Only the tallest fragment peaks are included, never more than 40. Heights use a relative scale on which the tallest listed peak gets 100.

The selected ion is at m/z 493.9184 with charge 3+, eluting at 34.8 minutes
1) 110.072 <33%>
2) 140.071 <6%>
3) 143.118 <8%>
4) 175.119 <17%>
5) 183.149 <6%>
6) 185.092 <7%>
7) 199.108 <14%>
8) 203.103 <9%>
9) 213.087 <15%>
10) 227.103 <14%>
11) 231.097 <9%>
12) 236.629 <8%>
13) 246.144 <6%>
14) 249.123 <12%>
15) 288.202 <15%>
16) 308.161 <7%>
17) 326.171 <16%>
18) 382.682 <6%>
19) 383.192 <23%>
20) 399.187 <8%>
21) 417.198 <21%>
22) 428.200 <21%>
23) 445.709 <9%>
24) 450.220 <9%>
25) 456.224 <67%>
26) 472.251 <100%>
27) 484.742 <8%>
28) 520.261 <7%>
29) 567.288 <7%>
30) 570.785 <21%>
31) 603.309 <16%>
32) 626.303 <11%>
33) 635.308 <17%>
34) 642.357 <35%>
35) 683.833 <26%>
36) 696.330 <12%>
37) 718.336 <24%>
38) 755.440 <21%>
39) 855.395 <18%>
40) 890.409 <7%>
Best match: LPETALHDGEELR - 99%
Modifications: none; Formula: C63H102N18O23; Mass error: -2.1 ppm; Share of listed intensity explained: 45%; Bond coverage: 10 of 12; From protein: Glutamate synthase [NADPH] large chain (Pden_0488, A1AZA6); Protein's organism: Paracoccus denitrificans; Neutral mass: 1478.733 Da; Residues whose order the peaks leave open: G9-E11
Ion assignments: y12+++ at 456.224, H immonium at 110.072, y12++ at 683.833, y6 at 718.336, y10++ at 570.785, y7++ at 428.200, y7 at 855.395, y1 at 175.119, y11++ at 635.308, y5 at 603.309, y2 at 288.202, y11-H2O++ at 626.303, y8++ at 484.742, int. PETA at 399.187, y9++ at 520.261, a2 at 183.149

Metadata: Sample origin: Paracoccus denitrificans SD1. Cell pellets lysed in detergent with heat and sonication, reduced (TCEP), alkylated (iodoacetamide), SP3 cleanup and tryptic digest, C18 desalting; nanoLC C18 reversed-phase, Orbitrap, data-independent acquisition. Proteolysis: trypsin. Instrument = Orbitrap Exploris 480; fragmentation = HCD.